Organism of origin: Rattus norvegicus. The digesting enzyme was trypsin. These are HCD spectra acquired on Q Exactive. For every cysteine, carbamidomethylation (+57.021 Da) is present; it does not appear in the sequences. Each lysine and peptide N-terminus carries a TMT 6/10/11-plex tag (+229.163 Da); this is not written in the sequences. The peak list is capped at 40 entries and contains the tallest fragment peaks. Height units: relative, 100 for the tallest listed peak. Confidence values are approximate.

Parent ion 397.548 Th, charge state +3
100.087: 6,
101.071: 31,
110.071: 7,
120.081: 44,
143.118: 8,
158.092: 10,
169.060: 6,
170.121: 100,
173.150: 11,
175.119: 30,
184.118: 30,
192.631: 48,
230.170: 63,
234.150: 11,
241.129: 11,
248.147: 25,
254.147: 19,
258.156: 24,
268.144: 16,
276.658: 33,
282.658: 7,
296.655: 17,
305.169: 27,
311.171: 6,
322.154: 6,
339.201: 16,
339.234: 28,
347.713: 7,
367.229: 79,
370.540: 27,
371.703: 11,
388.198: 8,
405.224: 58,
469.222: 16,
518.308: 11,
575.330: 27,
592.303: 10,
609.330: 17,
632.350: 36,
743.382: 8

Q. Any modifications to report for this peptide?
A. Yes. What should be reported: oxidation on M7.

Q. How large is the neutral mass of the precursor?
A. A neutral mass of 1189.622 Da follows from (m/z − 1.00728) × 3.

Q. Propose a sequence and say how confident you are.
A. HQGGLFM[+15.9949]R [high]

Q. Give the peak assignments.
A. 367.229 (b1) | 230.170 (cleaved tag) | 405.224 (y3-CH4SO) | 120.081 (immonium F) | 632.350 (y6-CH4SO) | 276.658 (b3^2) | 101.071 (immonium Q) | 184.118 (b1^2) | 175.119 (y1) | 339.234 (a1) | 305.169 (b4^2) | 575.330 (y5-CH4SO) | 248.147 (b2^2) | 258.156 (y2-CH4SO) | 296.655 (b4-NH3^2) | 609.330 (b4) | 268.144 (b3-NH3^2) | 469.222 (y3) | 518.308 (y4-CH4SO) | 592.303 (b4-NH3) | 158.092 (y1-NH3) | 110.071 (immonium H) | 322.154 (y2)

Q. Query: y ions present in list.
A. y1, y2 and y3.

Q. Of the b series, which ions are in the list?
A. b1, b2, b3 and b4.

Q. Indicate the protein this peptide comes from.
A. Cytidine monophosphate-N-acetylneuraminic acid hydroxylase (Cmah, F1LNX8), residues 57 to 64.